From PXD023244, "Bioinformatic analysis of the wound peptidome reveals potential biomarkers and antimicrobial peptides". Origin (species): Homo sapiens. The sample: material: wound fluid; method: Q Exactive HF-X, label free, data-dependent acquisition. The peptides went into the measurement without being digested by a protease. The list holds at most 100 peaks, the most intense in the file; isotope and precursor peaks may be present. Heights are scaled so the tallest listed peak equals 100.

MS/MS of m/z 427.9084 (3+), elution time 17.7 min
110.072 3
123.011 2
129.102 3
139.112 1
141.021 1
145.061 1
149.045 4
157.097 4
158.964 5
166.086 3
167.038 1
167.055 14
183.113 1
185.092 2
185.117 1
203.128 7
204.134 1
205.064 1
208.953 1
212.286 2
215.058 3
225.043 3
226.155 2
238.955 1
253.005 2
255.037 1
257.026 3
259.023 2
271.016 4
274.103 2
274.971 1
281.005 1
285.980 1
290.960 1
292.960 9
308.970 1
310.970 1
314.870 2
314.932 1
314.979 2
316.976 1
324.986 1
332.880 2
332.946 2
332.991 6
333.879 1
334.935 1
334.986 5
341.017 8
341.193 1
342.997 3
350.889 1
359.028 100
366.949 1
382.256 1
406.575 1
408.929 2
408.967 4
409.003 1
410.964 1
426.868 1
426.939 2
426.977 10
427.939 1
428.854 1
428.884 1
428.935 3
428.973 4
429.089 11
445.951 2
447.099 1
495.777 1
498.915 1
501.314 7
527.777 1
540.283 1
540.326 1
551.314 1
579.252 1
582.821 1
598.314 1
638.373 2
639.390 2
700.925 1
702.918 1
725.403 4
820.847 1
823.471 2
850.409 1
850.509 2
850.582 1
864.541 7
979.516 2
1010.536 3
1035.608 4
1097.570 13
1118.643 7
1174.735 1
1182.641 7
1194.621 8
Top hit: VM[Oxidation]GNPKVKAHGK (prob. 90%)
PTMs: oxidation on M2
Chemical formula: C55H96N18O15S
Precursor error: +0.8 ppm
Intensity explained: 10%
Backbone bonds with an ion: 7 of 11
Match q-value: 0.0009
Observed mass: 1280.703 Da
Peaks accounted for:
y11: 1182.64
y11-CH4SO: 1118.64
y8: 864.54
y10: 1035.61
y1-H2O: 129.10
imm(H): 110.07
y6: 639.39
y5: 540.33
b2-CH4SO: 183.11
parent-CH4SO^3: 406.58
y2: 204.13
y3: 341.19